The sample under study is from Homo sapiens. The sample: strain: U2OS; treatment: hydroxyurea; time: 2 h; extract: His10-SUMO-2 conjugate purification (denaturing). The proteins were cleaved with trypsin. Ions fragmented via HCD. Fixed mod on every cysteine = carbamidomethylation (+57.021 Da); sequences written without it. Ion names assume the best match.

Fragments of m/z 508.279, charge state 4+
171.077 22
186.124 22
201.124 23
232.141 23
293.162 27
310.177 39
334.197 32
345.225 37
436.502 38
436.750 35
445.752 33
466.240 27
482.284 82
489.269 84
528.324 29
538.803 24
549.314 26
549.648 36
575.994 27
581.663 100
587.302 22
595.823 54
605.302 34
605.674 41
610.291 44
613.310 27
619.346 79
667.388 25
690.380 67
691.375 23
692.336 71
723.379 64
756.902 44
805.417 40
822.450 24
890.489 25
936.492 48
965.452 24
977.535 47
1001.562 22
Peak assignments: y2 +GR (232.141), y3 +L (345.225), y4 +H (482.284), y5 +H (619.346), y5²⁺ (310.177), y6 +A (690.380), y8²⁺ +SL (445.752), y9 +S (977.535), y9²⁺ (489.269), y10²⁺ +V (538.803), y11²⁺ +N (595.823), y15³⁺ (549.314), y16³⁺ +P (581.663), y16⁴⁺ (436.502), y8-H2O²⁺ (436.750), b6-H2O (610.291), b7-H2O (723.379), b8-H2O (822.450), b9-H2O (936.492), int. SL (201.124), int. PSRIVN (667.388), y15³⁺ 13C (549.648)
Candidate sequences:
1. ESAPSRIVNVSSLAHHLGR, very high
Matched intensity: 65%
Bonds covered: 11 of 18
Protein match: Retinol dehydrogenase 11 (RDH11, Q8TC12)
Location: 166-184
Taxon: Homo sapiens
Residues whose order the peaks leave open: E1-A3, S5-V8, S12-L13, G18-R19